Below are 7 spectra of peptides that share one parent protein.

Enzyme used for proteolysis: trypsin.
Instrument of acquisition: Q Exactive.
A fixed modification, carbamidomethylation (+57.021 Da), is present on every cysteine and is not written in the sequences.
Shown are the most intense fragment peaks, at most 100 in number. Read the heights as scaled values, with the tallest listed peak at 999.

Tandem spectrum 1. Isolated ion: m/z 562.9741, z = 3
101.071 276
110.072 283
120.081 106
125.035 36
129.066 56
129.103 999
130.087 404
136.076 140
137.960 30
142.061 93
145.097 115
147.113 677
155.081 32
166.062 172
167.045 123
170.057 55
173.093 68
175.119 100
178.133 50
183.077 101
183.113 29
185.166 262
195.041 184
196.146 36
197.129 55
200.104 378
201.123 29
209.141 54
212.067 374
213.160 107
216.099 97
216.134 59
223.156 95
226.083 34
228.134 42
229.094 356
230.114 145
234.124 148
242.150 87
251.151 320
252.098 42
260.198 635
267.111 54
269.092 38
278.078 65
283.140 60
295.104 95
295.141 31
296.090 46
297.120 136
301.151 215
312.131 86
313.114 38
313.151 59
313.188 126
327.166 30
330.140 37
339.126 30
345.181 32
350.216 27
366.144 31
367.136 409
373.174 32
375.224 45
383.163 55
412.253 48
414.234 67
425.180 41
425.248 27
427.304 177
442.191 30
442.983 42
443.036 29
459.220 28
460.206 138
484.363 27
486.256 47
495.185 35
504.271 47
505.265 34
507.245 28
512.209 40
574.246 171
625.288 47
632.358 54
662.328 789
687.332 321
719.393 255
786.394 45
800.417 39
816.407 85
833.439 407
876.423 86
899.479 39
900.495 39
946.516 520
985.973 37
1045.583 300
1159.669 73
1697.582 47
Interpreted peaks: 147.113: y1 | 260.198: y2 | 375.224: y3 | 504.271: y4 | 632.358: y5 | 719.393: y6 | 833.439: y7 | 946.516: y8 | 1045.583: y9 | 229.094: b2 | 330.140: b3 | 129.103: y1-H2O | 130.087: y1-NH3 | 486.256: y4-H2O | 816.407: y7-NH3 | 212.067: b2-NH3 | 312.131: b3-H2O | 313.114: b3-NH3 | 383.163: b4-H2O | 512.209: b5-NH3 | 625.288: b6-NH3 | 283.140: TAQ-H2O internal | 301.151: TAQ internal | 313.188: AQL internal | 373.174: KED internal | 412.253: AQLV internal | 414.234: TAQL internal | 459.220: NSKE internal | 460.206: SKED internal | 101.071: immonium Q
Top hit: NNTAQLVINSKEDIK
Confidence: near certain

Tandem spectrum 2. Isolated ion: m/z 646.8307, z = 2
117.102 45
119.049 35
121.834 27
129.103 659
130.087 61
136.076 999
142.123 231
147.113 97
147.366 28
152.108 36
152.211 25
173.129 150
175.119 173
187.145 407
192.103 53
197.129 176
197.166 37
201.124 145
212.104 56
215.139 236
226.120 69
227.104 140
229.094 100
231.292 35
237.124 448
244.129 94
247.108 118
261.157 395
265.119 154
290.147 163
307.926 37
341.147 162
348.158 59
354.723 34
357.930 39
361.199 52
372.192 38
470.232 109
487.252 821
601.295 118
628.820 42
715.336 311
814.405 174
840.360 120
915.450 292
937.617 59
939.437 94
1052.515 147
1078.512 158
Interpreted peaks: 147.113: y1 | 261.157: y2 | 487.252: y4 | 601.295: y5 | 715.336: y6 | 814.405: y7 | 915.450: y8 | 1078.512: y9 | 215.139: b2 | 129.103: y1-H2O | 130.087: y1-NH3 | 244.129: y2-NH3 | 372.192: y3-H2O | 197.129: b2-H2O | 187.145: a2 | 173.129: TV-CO internal | 201.124: TV internal | 212.104: NP internal | 227.104: PE internal | 229.094: NN internal | 237.124: TY-CO internal | 247.108: TY-H2O internal | 265.119: TY internal | 341.147: NPE internal | 136.076: immonium Y
Top hit: ITYTVNNPENK
Confidence: near certain

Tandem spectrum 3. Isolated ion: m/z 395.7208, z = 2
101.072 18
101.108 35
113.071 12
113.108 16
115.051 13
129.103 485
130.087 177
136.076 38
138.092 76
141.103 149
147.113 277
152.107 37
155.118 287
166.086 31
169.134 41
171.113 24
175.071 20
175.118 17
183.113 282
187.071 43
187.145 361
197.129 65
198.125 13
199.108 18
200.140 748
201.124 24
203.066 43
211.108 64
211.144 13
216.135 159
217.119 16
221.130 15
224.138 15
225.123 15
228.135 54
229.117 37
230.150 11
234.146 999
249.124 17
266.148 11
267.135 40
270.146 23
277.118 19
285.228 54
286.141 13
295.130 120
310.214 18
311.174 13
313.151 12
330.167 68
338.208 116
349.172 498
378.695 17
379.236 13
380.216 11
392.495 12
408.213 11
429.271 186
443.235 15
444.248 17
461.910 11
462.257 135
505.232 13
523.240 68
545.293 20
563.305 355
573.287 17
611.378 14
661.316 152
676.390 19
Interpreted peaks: 147.113: y1 | 234.146: y2 | 349.172: y3 | 462.257: y4 | 563.305: y5 | 676.390: y6 | 228.135: b2 | 129.103: y1-H2O | 130.087: y1-NH3 | 216.135: y2-H2O | 217.119: y2-NH3 | 444.248: y4-H2O | 545.293: y5-H2O | 211.108: b2-NH3 | 311.174: b3-H2O | 200.140: a2 | 175.071: DS-CO internal | 201.124: ID-CO internal | 203.066: DS internal | 229.117: ID internal | 330.167: TID internal | 101.108: immonium K
Top hit: NLTIDSK
Confidence: near certain

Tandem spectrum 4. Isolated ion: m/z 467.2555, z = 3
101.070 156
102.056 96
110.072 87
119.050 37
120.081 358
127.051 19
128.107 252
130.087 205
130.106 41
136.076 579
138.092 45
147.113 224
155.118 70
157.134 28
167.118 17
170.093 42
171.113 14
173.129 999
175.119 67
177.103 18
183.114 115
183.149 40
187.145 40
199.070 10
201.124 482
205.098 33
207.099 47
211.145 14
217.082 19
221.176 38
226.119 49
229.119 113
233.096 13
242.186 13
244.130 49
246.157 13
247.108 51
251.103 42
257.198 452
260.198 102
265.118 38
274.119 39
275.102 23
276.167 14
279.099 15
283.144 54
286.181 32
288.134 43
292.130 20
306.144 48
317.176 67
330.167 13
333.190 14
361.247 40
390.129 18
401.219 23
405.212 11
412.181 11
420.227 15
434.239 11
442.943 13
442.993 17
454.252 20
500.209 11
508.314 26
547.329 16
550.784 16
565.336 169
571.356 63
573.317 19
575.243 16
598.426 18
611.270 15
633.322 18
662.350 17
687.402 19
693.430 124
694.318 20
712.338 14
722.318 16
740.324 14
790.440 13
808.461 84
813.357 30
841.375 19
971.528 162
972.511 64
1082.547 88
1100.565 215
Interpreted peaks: 147.113: y1 | 260.198: y2 | 361.247: y3 | 508.314: y4 | 565.336: y5 | 693.430: y6 | 808.461: y7 | 971.528: y8 | 1100.565: y9 | 550.784: y9²⁺ | 201.124: b2 | 130.087: y1-NH3 | 242.186: y2-H2O | 547.329: y5-H2O | 1082.547: y9-H2O | 183.114: b2-H2O | 173.129: a2 | 177.103: GF-CO internal | 205.098: GF internal | 229.119: VE internal | 244.130: DK internal | 251.103: YD-CO internal | 279.099: YD internal | 288.134: GFT-H2O internal | 306.144: GFT internal | 330.167: TVE internal | 333.190: KGF internal | 434.239: KGFT internal | 102.056: immonium E | 120.081: immonium F | 136.076: immonium Y
Top hit: VTVEYDKGFTLK
Confidence: near certain

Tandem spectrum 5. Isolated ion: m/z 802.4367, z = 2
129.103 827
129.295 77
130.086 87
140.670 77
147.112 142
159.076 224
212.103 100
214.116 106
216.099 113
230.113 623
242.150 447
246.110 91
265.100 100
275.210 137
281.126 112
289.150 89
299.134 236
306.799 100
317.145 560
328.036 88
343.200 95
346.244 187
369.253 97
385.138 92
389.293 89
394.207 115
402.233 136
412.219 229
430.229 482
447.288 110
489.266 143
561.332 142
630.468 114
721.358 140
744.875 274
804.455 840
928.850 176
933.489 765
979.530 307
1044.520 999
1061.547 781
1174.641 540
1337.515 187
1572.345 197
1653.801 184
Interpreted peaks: 147.112: y1 | 275.210: y2 | 346.244: y3 | 447.288: y4 | 561.332: y5 | 804.455: y8 | 933.489: y9 | 1061.547: y10 | 1174.641: y11 | 430.229: b5 | 129.103: y1-H2O | 130.086: y1-NH3 | 1044.520: y10-NH3 | 412.219: b5-H2O | 402.233: a5 | 159.076: TG internal | 212.103: TGA-H2O internal | 214.116: VN internal | 216.099: NT internal | 230.113: TGA internal | 242.150: IQ internal | 246.110: STG internal | 317.145: STGA internal
Top hit: LSTGAIQEGSVNTAKK
Confidence: near certain

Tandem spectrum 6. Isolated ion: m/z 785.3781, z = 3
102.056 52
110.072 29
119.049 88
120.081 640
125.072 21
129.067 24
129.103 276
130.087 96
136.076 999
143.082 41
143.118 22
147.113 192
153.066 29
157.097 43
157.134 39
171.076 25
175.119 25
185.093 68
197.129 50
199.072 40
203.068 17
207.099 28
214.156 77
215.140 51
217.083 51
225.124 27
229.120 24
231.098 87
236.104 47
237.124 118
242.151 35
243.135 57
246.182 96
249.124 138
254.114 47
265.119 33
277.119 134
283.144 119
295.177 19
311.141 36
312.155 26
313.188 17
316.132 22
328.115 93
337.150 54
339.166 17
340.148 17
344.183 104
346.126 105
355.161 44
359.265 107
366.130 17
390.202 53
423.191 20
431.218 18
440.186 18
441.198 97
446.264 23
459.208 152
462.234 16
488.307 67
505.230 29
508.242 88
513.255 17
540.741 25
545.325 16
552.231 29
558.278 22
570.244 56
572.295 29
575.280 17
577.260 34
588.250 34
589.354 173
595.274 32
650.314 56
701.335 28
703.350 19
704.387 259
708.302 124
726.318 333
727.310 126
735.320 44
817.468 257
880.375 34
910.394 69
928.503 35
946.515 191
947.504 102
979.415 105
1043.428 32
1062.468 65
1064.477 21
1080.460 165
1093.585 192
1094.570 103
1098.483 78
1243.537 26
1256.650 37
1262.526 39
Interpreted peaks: 147.113: y1 | 246.182: y2 | 359.265: y3 | 488.307: y4 | 589.354: y5 | 295.177: y5²⁺ | 704.387: y6 | 817.468: y7 | 946.515: y8 | 1093.585: y9 | 1256.650: y10 | 508.242: b4 | 595.274: b5 | 726.318: b6 | 910.394: b8 | 1098.483: b10 | 129.103: y1-H2O | 130.087: y1-NH3 | 344.183: y6-NH3²⁺ | 928.503: y8-H2O | 577.260: b5-H2O | 708.302: b6-H2O | 979.415: b9-H2O | 1080.460: b10-H2O | 540.741: b10-H2O²⁺ | 1243.537: b11-H2O | 157.097: PS-CO internal | 185.093: PS internal | 199.072: DT-H2O internal | 203.068: DS internal | 215.140: EL-CO internal | 217.083: DT internal | 225.124: EL-H2O internal | 229.120: LD internal | 231.098: TE internal | 237.124: TY-CO internal | 243.135: EL internal | 249.124: FE-CO internal | 265.119: TY internal | 277.119: FE internal | 283.144: YF-CO internal | 311.141: YF internal | 316.132: SMP internal | 328.115: DTE-H2O internal | 346.126: DTE internal | 366.130: YDS internal | 390.202: FEL internal | 440.186: YFE internal | 459.208: ELDT internal | 505.230: FELD internal | 102.056: immonium E | 120.081: immonium F | 136.076: immonium Y
Top hit: KTYDSMPSSTYFELDTELVK
Confidence: near certain

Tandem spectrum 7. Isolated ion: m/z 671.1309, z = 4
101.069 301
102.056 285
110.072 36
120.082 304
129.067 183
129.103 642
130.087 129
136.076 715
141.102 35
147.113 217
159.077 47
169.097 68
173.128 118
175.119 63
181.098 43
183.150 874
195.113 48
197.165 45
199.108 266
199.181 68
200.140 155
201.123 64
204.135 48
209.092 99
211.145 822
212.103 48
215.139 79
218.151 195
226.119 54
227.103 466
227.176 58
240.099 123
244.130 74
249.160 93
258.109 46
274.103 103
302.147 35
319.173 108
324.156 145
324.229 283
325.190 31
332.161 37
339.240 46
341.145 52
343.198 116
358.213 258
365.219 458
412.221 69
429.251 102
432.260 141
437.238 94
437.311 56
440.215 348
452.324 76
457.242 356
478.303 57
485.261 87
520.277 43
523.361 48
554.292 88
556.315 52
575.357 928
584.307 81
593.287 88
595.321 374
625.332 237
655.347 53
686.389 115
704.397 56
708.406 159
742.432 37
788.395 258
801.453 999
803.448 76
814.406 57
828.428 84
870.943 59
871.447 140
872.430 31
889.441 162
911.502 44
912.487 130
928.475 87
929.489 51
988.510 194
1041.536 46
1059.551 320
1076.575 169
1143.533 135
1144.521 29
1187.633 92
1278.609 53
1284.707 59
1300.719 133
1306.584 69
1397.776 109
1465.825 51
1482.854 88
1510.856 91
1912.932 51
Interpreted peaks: 147.113: y1 | 218.151: y2 | 365.219: y3 | 478.303: y4 | 575.357: y5 | 704.397: y6 | 801.453: y7 | 686.389: y18³⁺ | 742.432: y20³⁺ | 244.130: b2 | 343.198: b3 | 457.242: b4 | 554.292: b5 | 625.332: b6 | 788.395: b7 | 889.441: b8 | 988.510: b9 | 1059.551: b10 | 1187.633: b11 | 1284.707: b12 | 1397.776: b13 | 1510.856: b14 | 129.103: y1-H2O | 130.087: y1-NH3 | 200.140: y2-H2O | 201.123: y2-NH3 | 911.502: y8-H2O | 912.487: y8-NH3 | 226.119: b2-H2O | 227.103: b2-NH3 | 325.190: b3-H2O | 440.215: b4-NH3 | 1041.536: b10-H2O | 141.102: PA-CO internal | 169.097: PA internal | 183.150: PI-CO internal | 199.181: II-CO internal | 211.145: PI internal | 212.103: NP internal | 227.176: II internal | 240.099: EQ-H2O internal | 258.109: EQ internal | 324.156: PEP internal | 324.229: PII internal | 332.161: PAY internal | 339.240: KPI internal | 358.213: PIF internal | 429.251: PIFA internal | 437.238: PEPI internal | 437.311: PIIL internal | 452.324: KPII internal | 584.307: PEPIF internal | 655.347: PEPIFA internal | 102.056: immonium E | 120.082: immonium F | 136.076: immonium Y
Top hit: KDVNPAYTVAKPIILEQPEPIFAK
Confidence: near certain
Probable second peptide in the scan: TGDIGRLDEEGYLYLSGR, charge 3, m/z 672.00; its peaks: 159.077: b2 | 175.119: y1 | 274.103: b3 | 319.173: y3 | 432.260: y4 | 595.321: y5 | 708.406: y6 | 1143.533: b11 | 1912.932: y17

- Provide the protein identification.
  Uncharacterized protein (TPHV1_30160, A0A0B7GZ68, Treponema phagedenis).

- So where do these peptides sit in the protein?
  KDVNPAYTVAKPIILEQPEPIFAK (429-452), NNTAQLVINSKEDIK (706-720), NLTIDSK (734-740), LSTGAIQEGSVNTAKK (806-821), KTYDSMPSSTYFELDTELVK (821-840), VTVEYDKGFTLK (886-897), ITYTVNNPENK (906-916).

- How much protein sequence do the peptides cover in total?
  Residue count: 104 covered of 930 total (11%).